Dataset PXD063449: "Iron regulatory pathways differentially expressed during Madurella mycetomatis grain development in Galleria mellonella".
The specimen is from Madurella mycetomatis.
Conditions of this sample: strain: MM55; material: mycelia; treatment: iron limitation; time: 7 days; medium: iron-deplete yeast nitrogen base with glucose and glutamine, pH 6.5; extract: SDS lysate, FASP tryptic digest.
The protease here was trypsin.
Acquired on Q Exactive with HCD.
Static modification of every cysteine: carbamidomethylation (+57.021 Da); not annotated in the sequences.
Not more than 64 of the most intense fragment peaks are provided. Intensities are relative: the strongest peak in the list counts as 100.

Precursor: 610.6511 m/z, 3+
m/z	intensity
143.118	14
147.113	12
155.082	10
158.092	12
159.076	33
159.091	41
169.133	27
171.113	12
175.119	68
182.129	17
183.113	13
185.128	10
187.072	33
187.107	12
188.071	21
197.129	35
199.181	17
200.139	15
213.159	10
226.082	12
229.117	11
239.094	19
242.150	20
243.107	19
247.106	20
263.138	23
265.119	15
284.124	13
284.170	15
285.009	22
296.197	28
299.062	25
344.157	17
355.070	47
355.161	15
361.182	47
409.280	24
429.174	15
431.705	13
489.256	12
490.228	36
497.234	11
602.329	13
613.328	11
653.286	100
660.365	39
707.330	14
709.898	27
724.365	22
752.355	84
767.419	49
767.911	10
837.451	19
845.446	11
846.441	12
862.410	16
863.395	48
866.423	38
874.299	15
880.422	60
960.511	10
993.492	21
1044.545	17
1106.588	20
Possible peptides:
1) ADNQPVVLIQVYEGER | confident
PTMs: none; Elemental formula: C80H128N22O27; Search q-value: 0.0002; Observed mass: 1828.931 Da; Peptide ends: one end was not made by the enzyme
Ions assigned: y1-NH3 (158.092) | a2 (159.076) | int. PV-CO (169.133) | y1 (175.119) | b2 (187.072) | int. PV (197.129) | int. VL (213.159) | int. IQ (242.150) | int. NQ (243.107) | int. VY (263.138) | int. PVV (296.197) | y3-NH3 (344.157) | y3 (361.182) | int. PVVL (409.280) | b4 (429.174) | y7-H2O(2+) (431.705) | y4 (490.228) | y5 (653.286) | b7-NH3 (707.330) | b7 (724.365) | y6 (752.355) | b8 (837.451) | y7-H2O (862.410) | y7-NH3 (863.395) | y7 (880.422) | y8 (993.492) | y9 (1106.588)